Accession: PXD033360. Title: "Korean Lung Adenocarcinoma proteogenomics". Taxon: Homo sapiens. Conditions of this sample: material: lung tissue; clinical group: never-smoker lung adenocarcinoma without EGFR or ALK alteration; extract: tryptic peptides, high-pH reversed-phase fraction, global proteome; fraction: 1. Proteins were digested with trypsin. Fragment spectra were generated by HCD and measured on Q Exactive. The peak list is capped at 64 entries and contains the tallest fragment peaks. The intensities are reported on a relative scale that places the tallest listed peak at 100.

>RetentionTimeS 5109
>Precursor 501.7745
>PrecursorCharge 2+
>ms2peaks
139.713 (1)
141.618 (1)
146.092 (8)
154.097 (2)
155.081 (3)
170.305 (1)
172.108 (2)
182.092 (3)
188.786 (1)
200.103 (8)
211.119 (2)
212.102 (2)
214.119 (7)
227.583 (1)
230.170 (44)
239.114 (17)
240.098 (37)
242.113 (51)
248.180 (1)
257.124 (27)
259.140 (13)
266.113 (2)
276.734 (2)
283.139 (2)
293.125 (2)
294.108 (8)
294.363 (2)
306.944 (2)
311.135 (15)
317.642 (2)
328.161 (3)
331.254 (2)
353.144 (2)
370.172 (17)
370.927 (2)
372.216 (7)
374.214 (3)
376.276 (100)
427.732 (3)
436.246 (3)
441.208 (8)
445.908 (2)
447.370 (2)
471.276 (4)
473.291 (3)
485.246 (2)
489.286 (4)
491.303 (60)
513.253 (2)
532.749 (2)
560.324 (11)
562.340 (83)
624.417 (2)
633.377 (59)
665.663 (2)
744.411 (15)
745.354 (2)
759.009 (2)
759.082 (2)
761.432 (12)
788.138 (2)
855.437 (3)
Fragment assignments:
- 376.276: y1+
- 491.303: y2+
- 562.340: y3+
- 633.377: y4+
- 761.432: y5+
- 242.113: b2+
- 370.172: b3+
- 441.208: b4+
- 473.291: y2-H2O+
- 744.411: y5-NH3+
- 372.216: y5-H2O++
- 436.246: y6-H2O++
- 353.144: b3-NH3+
- 214.119: a2+
- 172.108: int. QA-CO
- 200.103: int. QA
- 257.124: int. QQ
- 328.161: int. QQA
- 230.170: tag ion
Best match: [Acetyl]-AQQAADK[TMT6plex] [high, 99%]
PTMs: acetylation on the N-terminus and a TMT 6/10/11-plex tag on K7
Theoretical neutral mass: 1001.5345 Da
Bonds covered: 5 of 6
Protein's organism: Homo sapiens
Probable second peptide in the scan: [TMT6plex]-ASTALSNEQQAR, charge 3, m/z 502.27; its peaks: y3+ 374.214, b3+ 489.286, b4+ 560.324, y6+ 745.354